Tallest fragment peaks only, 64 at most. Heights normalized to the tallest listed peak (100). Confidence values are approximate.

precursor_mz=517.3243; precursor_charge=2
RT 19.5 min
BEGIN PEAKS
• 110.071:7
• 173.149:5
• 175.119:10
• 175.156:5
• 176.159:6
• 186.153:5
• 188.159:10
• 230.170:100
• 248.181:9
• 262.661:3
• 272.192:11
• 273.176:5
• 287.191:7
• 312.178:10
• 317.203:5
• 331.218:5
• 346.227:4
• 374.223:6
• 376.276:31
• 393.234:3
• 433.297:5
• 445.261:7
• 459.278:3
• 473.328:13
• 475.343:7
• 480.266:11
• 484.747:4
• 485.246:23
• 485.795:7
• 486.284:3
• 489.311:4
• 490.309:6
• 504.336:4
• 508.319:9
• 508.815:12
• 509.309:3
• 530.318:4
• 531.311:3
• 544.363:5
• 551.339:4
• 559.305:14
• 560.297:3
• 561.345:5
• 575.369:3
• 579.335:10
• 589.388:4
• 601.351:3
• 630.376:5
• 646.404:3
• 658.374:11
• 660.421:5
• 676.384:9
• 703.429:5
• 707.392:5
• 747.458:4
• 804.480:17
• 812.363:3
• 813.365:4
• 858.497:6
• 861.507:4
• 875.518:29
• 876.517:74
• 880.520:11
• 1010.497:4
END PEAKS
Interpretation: (tmt)-TGAAAGK(tmt)
Chance of being right: 0.99
Chemical formula: C39[13C]8H82N10[15N]2O13 | Error: +0.7 ppm | Share of listed intensity explained: 33% | Bond coverage: 6 of 6 | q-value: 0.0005 | Observed mass: 1032.634 Da | Stretches of unproven order: none
Ions assigned:
| m/z | ion |
|---|---|
| 230.170 | intact tag |
| 331.218 | b1 |
| 376.276 | y1 |
| 433.297 | y2 |
| 459.278 | b3 |
| 504.336 | y3 |
| 508.319 | parent-H2O++ |
| 508.815 | parent-NH3++ |
| 530.318 | b4 |
| 575.369 | y4 |
| 601.351 | b5 |
| 630.376 | a6 |
| 646.404 | y5 |
| 658.374 | b6 |
| 703.429 | y6 |

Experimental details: Organisms in this study: Homo sapiens and Mus musculus. Sample details: method: TMT isobaric labelling, high pH reversed-phase fractionation, nanoLC-MS/MS DDA; fraction: fraction 11. Peptides were generated by digestion with trypsin. Dissociation method: HCD.